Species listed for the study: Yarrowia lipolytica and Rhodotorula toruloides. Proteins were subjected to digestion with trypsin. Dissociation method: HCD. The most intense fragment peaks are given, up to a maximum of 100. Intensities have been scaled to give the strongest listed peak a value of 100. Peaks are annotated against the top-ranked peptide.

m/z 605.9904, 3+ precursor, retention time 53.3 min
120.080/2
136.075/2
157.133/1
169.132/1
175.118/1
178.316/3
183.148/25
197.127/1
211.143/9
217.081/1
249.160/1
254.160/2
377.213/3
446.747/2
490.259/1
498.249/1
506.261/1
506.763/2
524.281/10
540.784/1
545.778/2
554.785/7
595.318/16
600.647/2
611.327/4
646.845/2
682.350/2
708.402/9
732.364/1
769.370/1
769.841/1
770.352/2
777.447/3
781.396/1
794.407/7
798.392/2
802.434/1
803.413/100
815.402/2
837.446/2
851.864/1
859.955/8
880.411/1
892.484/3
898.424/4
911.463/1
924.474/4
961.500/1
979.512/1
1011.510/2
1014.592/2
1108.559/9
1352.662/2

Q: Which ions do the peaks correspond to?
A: 175.118 y1; 377.213 y3; 524.281 y4; 595.318 y5; 708.402 y6; 837.446 y7; 924.474 y8; 1352.662 y12; 803.413 y14++; 859.955 y15++; 211.143 b2; 892.484 b8; 446.747 b8++; 979.512 b9; 490.259 b9++; 1108.559 b10; 554.785 b10++; 611.327 b11++; 646.845 b12++; 794.407 y14-H2O++; 961.500 b9-H2O; 545.778 b10-H2O++; 183.148 a2; 217.081 int. ES; 254.160 int. PR; 682.350 int. PRPTTE; 120.080 immonium F

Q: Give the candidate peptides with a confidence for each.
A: PLPRPTTESELAFTTR (secure, 99%)

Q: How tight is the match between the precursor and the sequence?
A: Calculated m/z: 605.9915; error: -1.8 ppm.

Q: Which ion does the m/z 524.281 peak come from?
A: Peak m/z 524.281 -> y4: the last 4 residues (FTTR), charge 1+.

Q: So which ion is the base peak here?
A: m/z 803.413 is labelled y14++, which refers to the last 14 residues (PRPTTESELAFTTR), charge 2+.